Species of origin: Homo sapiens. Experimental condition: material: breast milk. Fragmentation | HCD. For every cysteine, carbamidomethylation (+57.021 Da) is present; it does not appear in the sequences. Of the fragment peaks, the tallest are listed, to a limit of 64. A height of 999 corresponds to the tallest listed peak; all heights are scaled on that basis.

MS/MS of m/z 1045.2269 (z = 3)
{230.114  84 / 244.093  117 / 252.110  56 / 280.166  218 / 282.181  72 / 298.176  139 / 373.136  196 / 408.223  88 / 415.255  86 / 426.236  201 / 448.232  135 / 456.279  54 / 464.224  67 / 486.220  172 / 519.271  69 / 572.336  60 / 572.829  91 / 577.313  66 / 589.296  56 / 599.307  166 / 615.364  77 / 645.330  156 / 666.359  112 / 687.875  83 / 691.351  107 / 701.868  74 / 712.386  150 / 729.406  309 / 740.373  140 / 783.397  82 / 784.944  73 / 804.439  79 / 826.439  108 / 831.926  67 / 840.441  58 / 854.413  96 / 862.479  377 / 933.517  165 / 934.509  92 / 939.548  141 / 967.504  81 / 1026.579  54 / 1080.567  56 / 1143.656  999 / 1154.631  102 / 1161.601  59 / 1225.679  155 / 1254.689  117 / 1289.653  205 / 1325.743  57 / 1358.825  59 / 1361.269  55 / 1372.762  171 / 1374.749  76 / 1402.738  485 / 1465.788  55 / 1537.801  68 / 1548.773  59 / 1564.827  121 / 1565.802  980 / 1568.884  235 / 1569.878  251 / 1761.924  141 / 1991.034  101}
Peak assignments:
mz,ion
415.26,y4+
666.36,y6+
862.48,y8+
933.52,y9+
1143.66,y11+
572.34,y11++
1372.76,y13+
1568.88,y15+
784.94,y15++
1154.63,y21++
244.09,b2+
373.14,b3+
486.22,b4+
599.31,b5+
712.39,b6+
826.44,b7+
1161.60,b10+
1289.65,b11+
645.33,b11++
1402.74,b12+
701.87,b12++
1565.80,b13+
783.40,b13++
831.93,b14++
1761.92,b15+
1991.03,b17+
1254.69,y12-NH3+
1548.77,b13-NH3+
1374.75,a12+
1537.80,a13+
230.11,internal TQ
252.11,internal HN
280.17,internal PVT-H2O
282.18,internal PLA
298.18,internal PVT
426.24,internal LNPT
448.23,internal PVHN
464.22,internal PTHQ
577.31,internal PTHQI
615.36,internal PLAPVH
740.37,internal PTHQIY
1569.88,y15+ isotope
Match: N[Deamidated]QELLLNPTHQIYPVTQPLAPVHNPISV (tentative) / NQ[Deamidated]ELLLNPTHQIYPVTQPLAPVHNPISV (tentative)
Neutral mass: 3132.659 Da